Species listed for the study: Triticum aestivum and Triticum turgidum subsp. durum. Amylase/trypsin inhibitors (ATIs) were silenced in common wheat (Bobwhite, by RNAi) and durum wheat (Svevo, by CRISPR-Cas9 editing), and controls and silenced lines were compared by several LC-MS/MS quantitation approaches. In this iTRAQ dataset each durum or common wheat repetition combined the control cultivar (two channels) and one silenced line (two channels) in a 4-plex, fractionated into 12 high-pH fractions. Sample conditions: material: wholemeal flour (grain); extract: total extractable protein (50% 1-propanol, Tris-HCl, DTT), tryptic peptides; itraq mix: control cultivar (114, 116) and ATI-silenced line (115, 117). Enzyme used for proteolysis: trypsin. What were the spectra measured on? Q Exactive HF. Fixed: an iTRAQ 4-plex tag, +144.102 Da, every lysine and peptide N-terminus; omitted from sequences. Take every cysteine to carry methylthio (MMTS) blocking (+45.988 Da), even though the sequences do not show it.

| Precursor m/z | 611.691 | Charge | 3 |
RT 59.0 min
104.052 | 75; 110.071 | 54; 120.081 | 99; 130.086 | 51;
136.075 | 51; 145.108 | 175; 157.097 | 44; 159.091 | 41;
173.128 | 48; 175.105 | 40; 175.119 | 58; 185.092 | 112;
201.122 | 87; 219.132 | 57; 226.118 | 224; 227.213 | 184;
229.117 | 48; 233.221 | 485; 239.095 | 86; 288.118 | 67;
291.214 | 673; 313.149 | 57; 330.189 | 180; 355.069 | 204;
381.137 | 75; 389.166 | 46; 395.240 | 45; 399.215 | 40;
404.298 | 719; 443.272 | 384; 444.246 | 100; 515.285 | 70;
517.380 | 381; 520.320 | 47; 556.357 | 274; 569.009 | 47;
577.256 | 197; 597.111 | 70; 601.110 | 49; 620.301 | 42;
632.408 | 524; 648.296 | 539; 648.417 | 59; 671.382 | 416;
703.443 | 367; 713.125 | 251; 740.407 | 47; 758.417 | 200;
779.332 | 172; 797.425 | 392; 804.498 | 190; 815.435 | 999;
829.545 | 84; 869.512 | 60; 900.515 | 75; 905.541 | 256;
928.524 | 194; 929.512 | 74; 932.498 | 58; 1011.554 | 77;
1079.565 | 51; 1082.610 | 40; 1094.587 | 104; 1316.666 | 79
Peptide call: GQLLDSGITTADILK
Probability correct: 99%
PTMs: only the fixed ones; Formula: C75[13C]6H141N19[15N]2O26; Calculated monoisotopic mass: 1832.0499 Da; Matched intensity: 61%; Cleavages seen: 13 of 14; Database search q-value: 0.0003; Observed mass: 1832.051 Da
Fragment annotation:
m/z 291.214: y1
m/z 404.298: y2
m/z 517.380: y3
m/z 632.408: y4
m/z 703.443: y5
m/z 804.498: y6
m/z 905.541: y7
m/z 330.189: b2
m/z 443.272: b3
m/z 556.357: b4
m/z 671.382: b5
m/z 758.417: b6
m/z 815.435: b7
m/z 928.524: b8
m/z 1316.666: b12
m/z 740.407: b6-18
m/z 797.425: b7-18
m/z 1011.554: b9-18
m/z 201.122: int(LD-28)
m/z 229.117: int(LD)
m/z 288.118: int(TAD)
m/z 389.166: int(TTAD)
m/z 145.108: intact tag